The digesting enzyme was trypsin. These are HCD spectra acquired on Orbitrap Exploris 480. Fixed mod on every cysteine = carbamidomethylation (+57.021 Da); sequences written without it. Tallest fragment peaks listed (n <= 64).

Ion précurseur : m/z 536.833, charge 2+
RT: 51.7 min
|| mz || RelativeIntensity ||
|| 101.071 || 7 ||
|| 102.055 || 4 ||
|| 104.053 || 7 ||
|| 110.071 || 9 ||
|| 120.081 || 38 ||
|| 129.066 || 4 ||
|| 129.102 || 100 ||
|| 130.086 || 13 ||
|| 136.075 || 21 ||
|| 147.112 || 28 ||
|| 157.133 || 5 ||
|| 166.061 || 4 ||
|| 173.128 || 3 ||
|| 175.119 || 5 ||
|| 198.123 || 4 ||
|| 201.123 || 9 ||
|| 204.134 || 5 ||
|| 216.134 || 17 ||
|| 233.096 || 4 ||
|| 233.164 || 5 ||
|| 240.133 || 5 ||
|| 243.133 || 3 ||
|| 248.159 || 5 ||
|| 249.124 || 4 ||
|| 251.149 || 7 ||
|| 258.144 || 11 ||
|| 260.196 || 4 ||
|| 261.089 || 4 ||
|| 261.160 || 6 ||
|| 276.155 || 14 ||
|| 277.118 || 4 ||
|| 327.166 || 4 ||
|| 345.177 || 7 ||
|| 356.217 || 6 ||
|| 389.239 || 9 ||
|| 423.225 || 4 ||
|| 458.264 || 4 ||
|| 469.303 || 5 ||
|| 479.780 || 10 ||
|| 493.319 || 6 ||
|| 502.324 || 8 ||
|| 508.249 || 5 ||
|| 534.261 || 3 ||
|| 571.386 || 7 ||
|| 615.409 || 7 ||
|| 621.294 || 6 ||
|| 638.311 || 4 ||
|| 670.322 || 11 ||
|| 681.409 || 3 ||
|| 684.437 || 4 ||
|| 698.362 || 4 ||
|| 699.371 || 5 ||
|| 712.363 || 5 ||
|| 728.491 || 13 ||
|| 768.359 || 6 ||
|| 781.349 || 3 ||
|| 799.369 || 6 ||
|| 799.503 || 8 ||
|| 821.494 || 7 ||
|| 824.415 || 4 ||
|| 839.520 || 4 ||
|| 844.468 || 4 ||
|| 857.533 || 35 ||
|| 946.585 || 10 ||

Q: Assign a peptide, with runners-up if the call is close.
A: SKELIILEK
Confidence: 99%
Other candidates: none

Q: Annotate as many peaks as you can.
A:
m/z 102.06: immonium E
m/z 129.10: y1-H2O
m/z 130.09: y1-NH3
m/z 147.11: y1
m/z 198.12: b2-H2O
m/z 216.13: b2
m/z 258.14: y2-H2O
m/z 276.16: y2
m/z 327.17: b3-H2O
m/z 345.18: b3
m/z 356.22: int(ELI)
m/z 389.24: y3
m/z 458.26: b4
m/z 469.30: int(ELII)
m/z 493.32: y8²⁺
m/z 502.32: y4
m/z 615.41: y5
m/z 728.49: y6
m/z 839.52: y7-H2O
m/z 857.53: y7

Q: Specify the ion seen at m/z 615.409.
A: Peak m/z 615.409 -> y5: the last 5 residues (IILEK), charge 1+.

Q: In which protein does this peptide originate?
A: Glutamate synthase [NADPH] small chain (gltD, A0A6N2WMY6, Bacteroides intestinalis), residues 135 to 143; it is shared, with other genes numbering 7.

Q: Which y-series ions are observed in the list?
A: y1, y2, y3, y4, y5, y6, y7 and y8.

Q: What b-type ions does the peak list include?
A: b2, b3 and b4.